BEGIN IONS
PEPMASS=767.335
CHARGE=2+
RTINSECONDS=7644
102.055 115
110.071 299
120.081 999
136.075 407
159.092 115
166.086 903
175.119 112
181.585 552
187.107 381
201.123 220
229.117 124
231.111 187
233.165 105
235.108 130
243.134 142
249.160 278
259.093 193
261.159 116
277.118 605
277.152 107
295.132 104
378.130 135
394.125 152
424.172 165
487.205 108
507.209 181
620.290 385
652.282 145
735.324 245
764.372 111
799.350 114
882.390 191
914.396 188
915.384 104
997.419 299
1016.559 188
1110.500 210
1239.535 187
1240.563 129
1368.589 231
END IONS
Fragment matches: 166.086 (y1 +F), 295.132 (y2 +E), 424.172 (y3 +E), 652.282 (y5 +DI), 799.350 (y6 +F), 914.396 (y7 +D), 277.152 (b2 +LY), 507.209 (b4 +DD), 620.290 (b5 +I), 735.324 (b6 +D), 882.390 (b7 +F), 997.419 (b8 +D), 1110.500 (b9 +I), 1239.535 (b10 +E), 1368.589 (b11 +E), 277.118 (y2-H2O), 249.160 (a2), 201.123 (int. DI-CO), 229.117 (int. DI), 243.134 (int. IE), 259.093 (int. EE), 378.130 (int. DFD), 394.125 (int. YDD), 487.205 (int. DIEE), 102.055 (imm(E)), 120.081 (imm(F)), 136.075 (imm(Y))
First choice: LYDDIDFDIEEF (high)
Modified residues: none
Monoisotopic mass: 1532.6559 Da
Share of listed intensity explained: 74%
Backbone bonds with an ion: 9 of 11
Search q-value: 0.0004
Source protein: Cytosolic non-specific dipeptidase (CNDP2, Q96KP4)
Location: 276-287
Taxon: Homo sapiens
Peptide ends: one end was not made by the enzyme
Stretches of unproven order: L1-Y2

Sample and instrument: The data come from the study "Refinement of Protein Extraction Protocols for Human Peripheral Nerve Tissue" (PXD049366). Taxon: Homo sapiens. Conditions of this sample: material: sural nerve tissue, fresh frozen; extract: RIPA buffer then 8 M urea, Bullet Blender; dose: 10000 µg tissue. The protein sample was treated with trypsin for digestion. Setup: Orbitrap Eclipse, HCD.